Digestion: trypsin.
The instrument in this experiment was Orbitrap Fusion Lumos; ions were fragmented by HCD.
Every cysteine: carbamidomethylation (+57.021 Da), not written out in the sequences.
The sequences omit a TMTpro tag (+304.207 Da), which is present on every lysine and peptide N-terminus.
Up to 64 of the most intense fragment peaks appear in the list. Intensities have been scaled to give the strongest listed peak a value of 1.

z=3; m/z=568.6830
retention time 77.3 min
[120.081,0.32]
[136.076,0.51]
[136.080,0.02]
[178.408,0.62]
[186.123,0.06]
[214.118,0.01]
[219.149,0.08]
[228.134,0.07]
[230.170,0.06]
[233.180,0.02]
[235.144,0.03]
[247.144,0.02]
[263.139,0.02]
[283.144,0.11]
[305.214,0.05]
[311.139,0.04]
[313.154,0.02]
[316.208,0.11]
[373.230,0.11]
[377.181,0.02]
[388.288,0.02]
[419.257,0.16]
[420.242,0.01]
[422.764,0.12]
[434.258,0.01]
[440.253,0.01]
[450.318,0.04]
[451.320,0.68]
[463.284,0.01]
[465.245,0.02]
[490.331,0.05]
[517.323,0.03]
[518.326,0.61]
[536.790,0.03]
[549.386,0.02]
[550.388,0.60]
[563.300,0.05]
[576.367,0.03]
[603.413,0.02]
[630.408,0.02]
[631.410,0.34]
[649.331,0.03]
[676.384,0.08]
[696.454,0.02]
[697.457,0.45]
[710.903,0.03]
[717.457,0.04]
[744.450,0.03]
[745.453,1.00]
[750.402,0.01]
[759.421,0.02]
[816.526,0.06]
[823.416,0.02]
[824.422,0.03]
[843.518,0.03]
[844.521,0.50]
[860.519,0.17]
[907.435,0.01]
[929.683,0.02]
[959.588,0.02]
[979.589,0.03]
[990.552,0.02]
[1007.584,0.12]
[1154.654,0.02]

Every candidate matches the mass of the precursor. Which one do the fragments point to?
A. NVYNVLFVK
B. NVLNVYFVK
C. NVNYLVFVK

(B)
The b and y ion matches total 7 for A, 12 for B and 7 for C.

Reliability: very strong, 99%
What each peak is:
  120.081 immonium F
  136.076 immonium Y
  186.123 internal-NV-28
  214.118 internal-NV
  219.149 internal-FV-28
  228.134 internal-LN
  235.144 internal-VY-28
  247.144 internal-FV
  263.139 internal-VY
  283.144 internal-YF-28
  305.214 whole tag
  311.139 internal-YF
  377.181 internal-NVY
  419.257 b(1)
  451.320 y(1)
  490.331 a(2)
  518.326 b(2)
  550.388 y(2)
  603.413 a(3)
  631.410 b(3)
  697.457 y(3)
  717.457 a(4)
  745.453 b(4)
  816.526 a(5)
  844.521 b(5)
  860.519 y(4)
  959.588 y(5)
  979.589 a(6)
  990.552 b(6)-17
  1007.584 b(6)
  1154.654 b(7)